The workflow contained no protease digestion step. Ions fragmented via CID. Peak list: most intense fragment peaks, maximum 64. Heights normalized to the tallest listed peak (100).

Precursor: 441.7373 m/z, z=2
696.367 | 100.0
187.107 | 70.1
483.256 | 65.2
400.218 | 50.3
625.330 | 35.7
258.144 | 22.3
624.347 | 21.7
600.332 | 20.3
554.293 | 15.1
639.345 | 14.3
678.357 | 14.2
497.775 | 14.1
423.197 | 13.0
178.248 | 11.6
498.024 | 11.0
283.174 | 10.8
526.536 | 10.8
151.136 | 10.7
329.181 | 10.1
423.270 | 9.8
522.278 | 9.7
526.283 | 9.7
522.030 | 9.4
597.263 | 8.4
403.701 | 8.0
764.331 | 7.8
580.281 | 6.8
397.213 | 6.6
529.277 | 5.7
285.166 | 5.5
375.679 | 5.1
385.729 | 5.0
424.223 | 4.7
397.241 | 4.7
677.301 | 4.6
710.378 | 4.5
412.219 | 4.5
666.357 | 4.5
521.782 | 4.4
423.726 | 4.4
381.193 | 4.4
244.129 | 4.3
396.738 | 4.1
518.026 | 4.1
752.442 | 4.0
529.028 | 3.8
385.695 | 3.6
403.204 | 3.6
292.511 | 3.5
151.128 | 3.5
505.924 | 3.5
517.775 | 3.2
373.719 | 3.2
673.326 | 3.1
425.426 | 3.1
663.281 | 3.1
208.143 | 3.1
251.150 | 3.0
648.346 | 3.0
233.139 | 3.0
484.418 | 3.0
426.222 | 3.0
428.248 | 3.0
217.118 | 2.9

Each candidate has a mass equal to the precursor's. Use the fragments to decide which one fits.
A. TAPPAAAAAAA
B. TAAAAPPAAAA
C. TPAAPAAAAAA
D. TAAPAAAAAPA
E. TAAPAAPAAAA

D: TAAPAAAAAPA. How many b and y ions match? 1 for A, 5 for B, 0 for C, 12 for D and 6 for E.

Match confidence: 0.99
What each peak is:
- 187.107: y2
- 244.129: b3
- 258.144: y3
- 329.181: y4
- 400.218: y5
- 412.219: b5
- 483.256: b6
- 554.293: b7
- 625.330: b8
- 639.345: y8
- 678.357: b9-H2O
- 696.367: b9
- 710.378: y9